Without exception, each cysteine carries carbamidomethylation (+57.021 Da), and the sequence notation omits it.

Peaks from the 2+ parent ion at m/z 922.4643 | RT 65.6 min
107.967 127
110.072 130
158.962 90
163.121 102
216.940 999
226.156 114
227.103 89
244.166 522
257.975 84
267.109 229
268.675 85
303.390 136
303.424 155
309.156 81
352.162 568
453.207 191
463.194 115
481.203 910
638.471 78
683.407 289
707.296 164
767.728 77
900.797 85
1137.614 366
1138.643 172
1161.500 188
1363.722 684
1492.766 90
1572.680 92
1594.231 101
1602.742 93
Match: VN(+0.98)HEPEPAGGATPGATLPK
Probability correct: 0.85
Chemical formula: C80H126N22O28 | Calculated mass: 1842.9112 Da | Precursor error: +1.5 ppm | Backbone bonds with an ion: 5 of 18 | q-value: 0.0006 | Residues whose order the peaks leave open: V1-H3, P5-E6, P7-T12, P13-L17, P18-K19
Peaks accounted for:
110.07 → imm(H)
226.16 → y2-H2O
227.10 → internal EP
244.17 → y2
267.11 → internal HE
352.16 → b3
453.21 → a4
463.19 → b4-H2O
481.20 → b4
683.41 → y7
707.30 → b6
1137.61 → y13
1161.50 → b12
1363.72 → y15
1492.77 → y16

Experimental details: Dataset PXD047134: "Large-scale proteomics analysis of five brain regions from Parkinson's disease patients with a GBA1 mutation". The biological source of the sample is Homo sapiens. Experimental condition: material: brain tissue; clinical group: idiopathic Parkinson's disease. Proteolysis: trypsin. Measured on Q Exactive HF (HCD).